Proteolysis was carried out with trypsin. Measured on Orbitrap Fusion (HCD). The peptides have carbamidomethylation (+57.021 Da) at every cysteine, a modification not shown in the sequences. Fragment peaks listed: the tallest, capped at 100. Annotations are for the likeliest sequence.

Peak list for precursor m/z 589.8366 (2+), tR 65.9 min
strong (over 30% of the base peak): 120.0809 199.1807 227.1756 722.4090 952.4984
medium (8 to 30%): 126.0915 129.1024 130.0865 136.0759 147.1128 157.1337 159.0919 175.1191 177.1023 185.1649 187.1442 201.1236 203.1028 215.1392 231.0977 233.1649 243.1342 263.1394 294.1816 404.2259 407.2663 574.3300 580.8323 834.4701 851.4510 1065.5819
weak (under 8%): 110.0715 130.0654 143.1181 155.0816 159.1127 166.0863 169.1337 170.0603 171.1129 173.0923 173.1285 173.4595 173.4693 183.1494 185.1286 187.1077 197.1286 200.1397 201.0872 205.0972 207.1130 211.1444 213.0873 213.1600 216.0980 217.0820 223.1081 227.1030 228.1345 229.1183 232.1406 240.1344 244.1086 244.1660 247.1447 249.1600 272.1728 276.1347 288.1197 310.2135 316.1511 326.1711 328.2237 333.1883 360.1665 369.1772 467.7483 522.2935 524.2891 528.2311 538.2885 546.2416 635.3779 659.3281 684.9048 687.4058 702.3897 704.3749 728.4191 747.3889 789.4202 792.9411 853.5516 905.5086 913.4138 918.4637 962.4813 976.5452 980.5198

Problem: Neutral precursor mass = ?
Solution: M = (m/z − 1.00728) × 2 = 1177.659 Da.

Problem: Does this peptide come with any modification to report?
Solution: No reportable modification.

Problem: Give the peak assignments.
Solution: 147.1128 -> y1 | 294.1816 -> y2 | 407.2663 -> y3 | 522.2935 -> y4 | 635.3779 -> y5 | 722.4090 -> y6 | 851.4510 -> y7 | 952.4984 -> y8 | 1065.5819 -> y9 | 227.1756 -> b2 | 328.2237 -> b3 | 129.1024 -> y1-H2O | 130.0865 -> y1-NH3 | 467.7483 -> y8-H2O 2+ | 524.2891 -> y9-H2O 2+ | 310.2135 -> b3-H2O | 199.1807 -> a2 | 580.8323 -> p-H2O 2+ | 173.1285 -> internal-SL-CO | 187.1442 -> internal-IT-CO | 197.1286 -> internal-IT-H2O | 201.1236 -> internal-SL | 203.1028 -> internal-TE-CO | 213.0873 -> internal-TE-H2O | 215.1392 -> internal-IT | 217.0820 -> internal-ES | 229.1183 -> internal-LD | 231.0977 -> internal-TE | 316.1511 -> internal-SLD | 120.0809 -> F immonium

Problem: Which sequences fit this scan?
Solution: LITESLDIFK
Confidence: 99%

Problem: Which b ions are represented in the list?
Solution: b2 and b3.